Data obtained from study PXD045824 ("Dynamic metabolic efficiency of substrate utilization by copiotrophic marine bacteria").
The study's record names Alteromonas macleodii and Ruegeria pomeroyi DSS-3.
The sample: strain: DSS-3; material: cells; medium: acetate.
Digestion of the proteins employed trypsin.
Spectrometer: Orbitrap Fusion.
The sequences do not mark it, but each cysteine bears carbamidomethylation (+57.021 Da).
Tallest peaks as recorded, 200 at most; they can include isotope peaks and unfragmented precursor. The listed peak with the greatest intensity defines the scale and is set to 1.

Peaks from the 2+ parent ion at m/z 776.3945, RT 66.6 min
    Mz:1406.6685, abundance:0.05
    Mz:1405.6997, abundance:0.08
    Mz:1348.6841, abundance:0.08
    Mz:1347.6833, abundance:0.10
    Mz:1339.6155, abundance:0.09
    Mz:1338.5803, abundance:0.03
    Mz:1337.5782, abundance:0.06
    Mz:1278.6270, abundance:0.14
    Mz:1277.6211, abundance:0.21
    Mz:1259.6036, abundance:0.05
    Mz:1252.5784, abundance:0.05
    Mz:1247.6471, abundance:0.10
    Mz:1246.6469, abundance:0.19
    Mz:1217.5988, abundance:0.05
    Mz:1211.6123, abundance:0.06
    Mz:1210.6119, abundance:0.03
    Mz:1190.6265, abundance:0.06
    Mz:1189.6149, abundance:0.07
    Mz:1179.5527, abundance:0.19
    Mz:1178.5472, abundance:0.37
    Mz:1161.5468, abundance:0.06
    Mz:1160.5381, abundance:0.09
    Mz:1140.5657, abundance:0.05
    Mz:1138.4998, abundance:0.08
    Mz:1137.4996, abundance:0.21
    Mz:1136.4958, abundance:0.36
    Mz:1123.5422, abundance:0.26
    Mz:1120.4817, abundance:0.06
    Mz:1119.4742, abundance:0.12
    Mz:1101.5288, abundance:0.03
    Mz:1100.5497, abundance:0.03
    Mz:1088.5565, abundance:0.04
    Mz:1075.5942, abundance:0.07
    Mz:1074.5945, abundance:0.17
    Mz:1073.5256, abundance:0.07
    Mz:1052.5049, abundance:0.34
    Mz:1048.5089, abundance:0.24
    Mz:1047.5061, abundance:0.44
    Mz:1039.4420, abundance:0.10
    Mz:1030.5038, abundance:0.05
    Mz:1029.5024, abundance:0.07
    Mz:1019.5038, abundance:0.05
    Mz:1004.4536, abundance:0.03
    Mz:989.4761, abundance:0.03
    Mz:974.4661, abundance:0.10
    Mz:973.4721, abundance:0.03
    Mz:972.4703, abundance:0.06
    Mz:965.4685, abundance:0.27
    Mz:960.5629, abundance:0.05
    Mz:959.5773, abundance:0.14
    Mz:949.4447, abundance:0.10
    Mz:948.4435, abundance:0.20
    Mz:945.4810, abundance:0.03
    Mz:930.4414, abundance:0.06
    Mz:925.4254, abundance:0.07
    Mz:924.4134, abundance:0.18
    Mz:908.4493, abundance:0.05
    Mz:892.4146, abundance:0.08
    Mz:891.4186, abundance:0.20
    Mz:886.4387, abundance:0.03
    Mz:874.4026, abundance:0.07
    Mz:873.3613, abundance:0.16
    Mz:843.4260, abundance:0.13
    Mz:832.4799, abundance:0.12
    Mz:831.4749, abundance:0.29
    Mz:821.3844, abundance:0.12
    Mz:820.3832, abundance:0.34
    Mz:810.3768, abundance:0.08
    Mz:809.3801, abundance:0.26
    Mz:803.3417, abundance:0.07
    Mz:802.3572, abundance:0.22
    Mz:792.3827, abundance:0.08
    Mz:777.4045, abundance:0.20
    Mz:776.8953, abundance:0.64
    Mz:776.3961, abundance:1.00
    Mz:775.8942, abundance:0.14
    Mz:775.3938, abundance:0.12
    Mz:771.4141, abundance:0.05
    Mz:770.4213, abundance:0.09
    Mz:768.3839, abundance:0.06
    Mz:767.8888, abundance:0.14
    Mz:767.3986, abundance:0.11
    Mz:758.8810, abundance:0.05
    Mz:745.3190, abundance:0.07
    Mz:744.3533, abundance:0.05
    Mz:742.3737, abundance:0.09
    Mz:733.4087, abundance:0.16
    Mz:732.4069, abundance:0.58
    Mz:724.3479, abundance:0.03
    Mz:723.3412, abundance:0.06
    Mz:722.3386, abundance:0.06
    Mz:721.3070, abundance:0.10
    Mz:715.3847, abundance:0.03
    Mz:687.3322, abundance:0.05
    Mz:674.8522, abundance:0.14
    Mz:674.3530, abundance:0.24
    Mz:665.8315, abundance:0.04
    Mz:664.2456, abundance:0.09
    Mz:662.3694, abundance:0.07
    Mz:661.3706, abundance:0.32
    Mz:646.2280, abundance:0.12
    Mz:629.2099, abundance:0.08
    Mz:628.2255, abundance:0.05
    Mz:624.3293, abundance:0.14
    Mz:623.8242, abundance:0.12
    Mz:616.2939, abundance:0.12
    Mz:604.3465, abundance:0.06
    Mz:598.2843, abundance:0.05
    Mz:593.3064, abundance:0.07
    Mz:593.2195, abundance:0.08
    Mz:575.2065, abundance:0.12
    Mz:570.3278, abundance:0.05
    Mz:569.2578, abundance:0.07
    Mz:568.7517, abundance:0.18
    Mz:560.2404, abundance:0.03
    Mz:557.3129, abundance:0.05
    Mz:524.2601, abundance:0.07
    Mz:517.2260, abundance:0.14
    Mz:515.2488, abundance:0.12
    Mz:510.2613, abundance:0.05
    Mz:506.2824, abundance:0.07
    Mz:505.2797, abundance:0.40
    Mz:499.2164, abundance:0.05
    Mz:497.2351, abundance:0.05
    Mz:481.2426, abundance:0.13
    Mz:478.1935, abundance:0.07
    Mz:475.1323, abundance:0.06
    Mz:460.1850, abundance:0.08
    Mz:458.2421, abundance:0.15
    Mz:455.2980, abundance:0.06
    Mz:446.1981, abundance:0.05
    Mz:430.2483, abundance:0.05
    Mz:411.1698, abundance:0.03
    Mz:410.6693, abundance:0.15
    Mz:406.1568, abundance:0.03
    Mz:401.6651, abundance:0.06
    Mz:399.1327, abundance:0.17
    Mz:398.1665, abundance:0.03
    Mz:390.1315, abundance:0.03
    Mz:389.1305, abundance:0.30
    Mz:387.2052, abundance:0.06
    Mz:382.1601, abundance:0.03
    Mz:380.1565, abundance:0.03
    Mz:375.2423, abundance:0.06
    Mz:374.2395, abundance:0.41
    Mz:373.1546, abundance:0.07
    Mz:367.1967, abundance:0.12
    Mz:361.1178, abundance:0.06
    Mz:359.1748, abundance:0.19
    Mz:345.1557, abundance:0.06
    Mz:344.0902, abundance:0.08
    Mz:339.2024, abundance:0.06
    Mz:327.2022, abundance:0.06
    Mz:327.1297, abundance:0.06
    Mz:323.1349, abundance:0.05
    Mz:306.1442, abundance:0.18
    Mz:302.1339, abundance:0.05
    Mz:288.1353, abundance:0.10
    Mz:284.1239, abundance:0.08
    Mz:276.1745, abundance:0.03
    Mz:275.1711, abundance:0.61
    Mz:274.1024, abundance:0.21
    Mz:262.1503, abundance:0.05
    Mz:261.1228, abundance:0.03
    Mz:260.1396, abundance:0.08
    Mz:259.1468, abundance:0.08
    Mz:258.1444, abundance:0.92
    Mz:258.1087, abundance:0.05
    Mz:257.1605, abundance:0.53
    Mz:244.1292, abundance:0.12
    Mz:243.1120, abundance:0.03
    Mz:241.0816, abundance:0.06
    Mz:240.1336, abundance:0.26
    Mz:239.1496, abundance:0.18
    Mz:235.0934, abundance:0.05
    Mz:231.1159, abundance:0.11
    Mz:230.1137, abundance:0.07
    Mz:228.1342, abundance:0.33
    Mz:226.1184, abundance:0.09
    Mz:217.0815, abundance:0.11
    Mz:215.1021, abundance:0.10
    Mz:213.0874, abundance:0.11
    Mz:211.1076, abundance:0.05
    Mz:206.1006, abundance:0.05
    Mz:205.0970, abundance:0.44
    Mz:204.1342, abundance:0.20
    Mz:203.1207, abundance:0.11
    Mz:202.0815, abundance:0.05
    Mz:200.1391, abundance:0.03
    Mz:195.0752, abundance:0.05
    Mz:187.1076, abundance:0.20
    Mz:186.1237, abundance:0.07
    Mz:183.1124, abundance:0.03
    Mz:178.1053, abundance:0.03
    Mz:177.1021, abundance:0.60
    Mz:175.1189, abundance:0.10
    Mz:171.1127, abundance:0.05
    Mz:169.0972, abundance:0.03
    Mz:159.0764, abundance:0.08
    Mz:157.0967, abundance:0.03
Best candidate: GFTGDDKVAGVMVQK
Assignment confidence: 99%
Modifications: none | Formula: C67H110N18O22S | Explained intensity: 60%
Interpreted peaks:
| m/z | ion |
|---|---|
| 157.0967 | internal GV |
| 159.0764 | internal TG |
| 171.1127 | internal VA |
| 177.1021 | a2 |
| 178.1053 | a2 13C |
| 200.1391 | internal VQ-CO |
| 203.1207 | internal VM-CO |
| 205.0970 | b2 |
| 206.1006 | b2 13C |
| 228.1342 | internal VQ |
| 231.1159 | internal VM |
| 244.1292 | internal DK |
| 257.1605 | y2-H2O |
| 258.1444 | y2-NH3 |
| 259.1468 | y2-NH3 13C |
| 274.1024 | internal TGD |
| 275.1711 | y2 |
| 276.1745 | y2 13C |
| 288.1353 | b3-H2O |
| 306.1442 | b3 |
| 327.2022 | internal VAGV |
| 345.1557 | b4-H2O |
| 359.1748 | internal MVQ |
| 374.2395 | y3 |
| 375.2423 | y3 13C |
| 387.2052 | internal GVMV |
| 389.1305 | internal TGDD |
| 390.1315 | internal TGDD 13C |
| 458.2421 | internal VMVQ |
| 460.1850 | b5-H2O |
| 478.1935 | b5 |
| 505.2797 | y4 |
| 506.2824 | y4 13C |
| 515.2488 | b11-H2O 2+ |
| 524.2601 | b11 2+ |
| 575.2065 | b6-H2O |
| 593.2195 | b6 |
| 604.3465 | y5 |
| 623.8242 | y12 2+ |
| 624.3293 | y12 2+ 13C |
| 661.3706 | y6 |
| 662.3694 | y6 13C |
| 665.8315 | y13-NH3 2+ |
| 674.3530 | y13 2+ |
| 674.8522 | y13 2+ 13C |
| 715.3847 | y7-NH3 |
| 721.3070 | b7 |
| 732.4069 | y7 |
| 733.4087 | y7 13C |
| 767.3986 | precursor-H2O 2+ |
| 767.8888 | precursor-NH3 2+ |
| 768.3839 | precursor-NH3 2+ 13C |
| 776.3961 | precursor 2+ |
| 776.8953 | precursor 2+ 13C |
| 792.3827 | a8 |
| 820.3832 | b8 |
| 821.3844 | b8 13C |
| 831.4749 | y8 |
| 832.4799 | y8 13C |
| 874.4026 | b9-NH3 |
| 891.4186 | b9 |
| 892.4146 | b9 13C |
| 930.4414 | b10-H2O |
| 948.4435 | b10 |
| 949.4447 | b10 13C |
| 959.5773 | y9 |
| 1029.5024 | b11-H2O |
| 1030.5038 | b11-H2O 13C |
| 1047.5061 | b11 |
| 1048.5089 | b11 13C |
| 1074.5945 | y10 |
| 1075.5942 | y10 13C |
| 1160.5381 | b12-H2O |
| 1161.5468 | b12-H2O 13C |
| 1178.5472 | b12 |
| 1179.5527 | b12 13C |
| 1189.6149 | y11 |
| 1190.6265 | y11 13C |
| 1246.6469 | y12 |
| 1247.6471 | y12 13C |
| 1259.6036 | b13-H2O |
| 1277.6211 | b13 |
| 1278.6270 | b13 13C |
| 1347.6833 | y13 |
| 1348.6841 | y13 13C |
Likely interfering peptide: DVSEASGVSEMTVSR (2+, m/z 777.36): y1 175.1189, b2 215.1021, y2 262.1503, b3 302.1339, y5 593.3064, y7 809.3801, y8 908.4493, y9 965.4685, y10 1052.5049, y11 1123.5422, y12 1252.5784, y13 1339.6155